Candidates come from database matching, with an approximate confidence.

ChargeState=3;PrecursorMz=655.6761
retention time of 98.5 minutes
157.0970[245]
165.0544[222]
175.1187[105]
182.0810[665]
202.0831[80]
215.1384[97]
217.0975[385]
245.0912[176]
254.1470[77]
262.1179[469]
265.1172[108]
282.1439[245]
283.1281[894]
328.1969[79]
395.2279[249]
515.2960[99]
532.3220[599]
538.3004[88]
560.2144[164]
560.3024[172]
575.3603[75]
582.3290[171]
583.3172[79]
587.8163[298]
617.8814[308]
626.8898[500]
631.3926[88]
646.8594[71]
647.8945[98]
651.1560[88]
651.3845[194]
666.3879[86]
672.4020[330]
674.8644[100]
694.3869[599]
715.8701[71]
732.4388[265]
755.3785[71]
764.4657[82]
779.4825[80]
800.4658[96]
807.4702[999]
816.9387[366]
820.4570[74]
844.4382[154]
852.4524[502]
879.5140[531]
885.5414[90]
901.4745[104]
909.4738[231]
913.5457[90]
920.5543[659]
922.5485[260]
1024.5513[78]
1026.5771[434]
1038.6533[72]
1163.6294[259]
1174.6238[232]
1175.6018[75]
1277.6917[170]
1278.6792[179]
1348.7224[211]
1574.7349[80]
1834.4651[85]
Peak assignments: 175.1187: y1 +R; 532.3220: y4 +PFL; 631.3926: y5 +V; 732.4388: y6 +T; 879.5140: y7 +F; 1026.5771: y8 +F; 1163.6294: y9 +H; 582.3290: y9 2+; 1277.6917: y10 +N; 1348.7224: y11 +A; 674.8644: y11 2+; 816.9387: y14 2+ +GNI; 852.4524: y15 2+ +A; 909.4738: y16 2+ +N; 262.1179: b2 +FN; 515.2960: y4-NH3; 245.0912: b2-NH3
Suggested sequence: FNAGNIANHFFTVPFLR
Certainty: 0.99
Mods: none | Elemental formula: C94H133N25O22 | Calculated monoisotopic mass: 1964.0057 Da | Precursor mass error: +0.4 ppm | Protein match: UDP-N-acetylhexosamine pyrophosphorylase (UAP1, Q16222) | Observed mass: 1964.006 Da | Stretches of unproven order: G4-I6, P14-L16

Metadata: The sample analysed here came from Homo sapiens. Sample conditions: strain: NB4; material: cells; medium: RPMI-1640; method: label-free nanoLC-MS/MS, Q Exactive, Top10 HCD. Ion dissociation was performed by HCD.